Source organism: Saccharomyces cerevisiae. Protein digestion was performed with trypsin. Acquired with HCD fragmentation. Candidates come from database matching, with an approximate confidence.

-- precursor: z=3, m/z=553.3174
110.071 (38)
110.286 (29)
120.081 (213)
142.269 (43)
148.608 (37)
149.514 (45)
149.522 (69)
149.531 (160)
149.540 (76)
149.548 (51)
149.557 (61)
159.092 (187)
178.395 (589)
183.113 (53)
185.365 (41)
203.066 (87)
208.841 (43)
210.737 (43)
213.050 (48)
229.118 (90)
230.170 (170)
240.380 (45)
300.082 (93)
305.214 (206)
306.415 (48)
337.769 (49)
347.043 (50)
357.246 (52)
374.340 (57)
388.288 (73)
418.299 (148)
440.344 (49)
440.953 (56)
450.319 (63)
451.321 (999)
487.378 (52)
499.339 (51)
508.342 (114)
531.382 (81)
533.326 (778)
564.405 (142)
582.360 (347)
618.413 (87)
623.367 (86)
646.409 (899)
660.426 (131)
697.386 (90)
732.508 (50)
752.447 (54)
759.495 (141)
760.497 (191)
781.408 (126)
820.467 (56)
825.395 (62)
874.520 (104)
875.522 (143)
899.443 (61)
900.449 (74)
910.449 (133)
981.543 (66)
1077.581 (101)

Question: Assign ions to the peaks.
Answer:
  451.321 y1
  582.360 y2
  697.386 y3
  899.443 y5
  418.299 b1
  533.326 b2
  646.409 b3
  759.495 b4
  874.520 b5
  618.413 a3
  203.066 int(DS)
  229.118 int(DL)
  305.214 intact tag

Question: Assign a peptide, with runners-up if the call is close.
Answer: {"[TMTpro]-LDLLDSDMK[TMTpro]": "99%"}

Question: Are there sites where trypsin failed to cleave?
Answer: Count: 0.

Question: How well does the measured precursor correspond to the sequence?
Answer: The calculated m/z comes out at 553.3157, for an error of +3.0 ppm.